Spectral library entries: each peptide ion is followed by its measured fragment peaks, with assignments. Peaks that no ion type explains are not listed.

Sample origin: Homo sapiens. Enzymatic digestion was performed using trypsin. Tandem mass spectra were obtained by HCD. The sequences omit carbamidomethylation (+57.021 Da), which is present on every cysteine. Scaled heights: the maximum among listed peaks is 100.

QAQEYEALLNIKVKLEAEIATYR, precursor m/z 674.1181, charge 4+
101.071 24 a1
136.076 35 immonium Y
172.108 39 a2
183.076 21 b2-NH3
200.102 27 b2
201.086 19 int EA
258.107 18 int QE
265.118 36 int TY
293.112 21 int EY
311.133 59 b3-NH3
364.149 17 int YEA
440.175 25 b4-NH3
510.267 77 y4
623.350 52 y5
649.055 20 y17^3
669.612 82 parent-H2O^4
669.864 100 parent-NH3^4
692.065 25 y18^3
710.907 58 y12^2
731.309 16 b6-H2O
746.415 24 y19^3
746.753 43 y19^3 13C
752.401 20 y6
789.440 19 y20^3
802.338 27 b7-H2O
823.433 34 y7
824.477 51 y14^2
881.018 50 y15^2
915.405 23 b8-H2O
937.550 33 y16^2
952.472 25 y8
973.083 39 y17^2
1037.594 28 y18^2
1065.562 22 y9
1193.646 21 y10
Estimated confidence: 0.99